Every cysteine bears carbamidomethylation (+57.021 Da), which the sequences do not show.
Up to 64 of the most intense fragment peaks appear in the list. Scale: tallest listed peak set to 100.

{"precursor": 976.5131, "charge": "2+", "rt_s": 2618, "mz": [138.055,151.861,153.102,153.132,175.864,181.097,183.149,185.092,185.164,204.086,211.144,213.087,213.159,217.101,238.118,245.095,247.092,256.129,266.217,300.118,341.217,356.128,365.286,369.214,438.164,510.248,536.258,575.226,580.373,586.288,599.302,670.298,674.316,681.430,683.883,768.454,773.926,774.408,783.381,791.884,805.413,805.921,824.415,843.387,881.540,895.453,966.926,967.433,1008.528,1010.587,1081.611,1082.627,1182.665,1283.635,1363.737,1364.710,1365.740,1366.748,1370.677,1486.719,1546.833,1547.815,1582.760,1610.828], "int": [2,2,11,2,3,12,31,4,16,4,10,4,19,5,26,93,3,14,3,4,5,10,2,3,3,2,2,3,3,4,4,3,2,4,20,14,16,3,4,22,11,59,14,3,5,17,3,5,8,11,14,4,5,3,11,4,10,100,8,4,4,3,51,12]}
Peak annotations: 153.132 (y1 +K[Label:13C(6)]); 266.217 (y2 +L); 365.286 (y3 +V); 580.373 (y6 +SGA); 681.430 (y7 +T); 768.454 (y8 +S); 881.540 (y9 +I); 1010.587 (y10 +E); 1081.611 (y11 +A); 1182.665 (y12 +T); 1366.748 (y14 +PS); 683.883 (y14^2); 1610.828 (y16 +PM[Oxidation]); 805.921 (y16^2); 213.159 (b2 +VL); 586.288 (b5 +EPM[Oxidation]); 1546.833 (y16-64); 773.926 (y16-64^2); 185.164 (a2); 341.217 (GAVL internal); 599.302 (PSTAEI internal)
Interpretation: VLEPM[Oxidation]PSTAEISTSGAVLK[Label:13C(6)]
Probability correct: 99%
Also possible: none close
PTMs: oxidation on M5 and a heavy SILAC label on K19; Formula: C78[13C]6H144N20O30S; Error: -8.3 ppm; Backbone bonds with an ion: 13 of 18; Source protein: Contactin-1 (Cntn1, P12960); Precursor neutral mass: 1951.012 Da

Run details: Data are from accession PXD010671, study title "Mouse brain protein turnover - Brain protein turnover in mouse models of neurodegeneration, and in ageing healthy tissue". Sample origin: Mus musculus. Recorded for this sample: medium: heavy lysine (13C6-lysine) diet. For digestion, trypsin was used. Acquired on Q Exactive with HCD.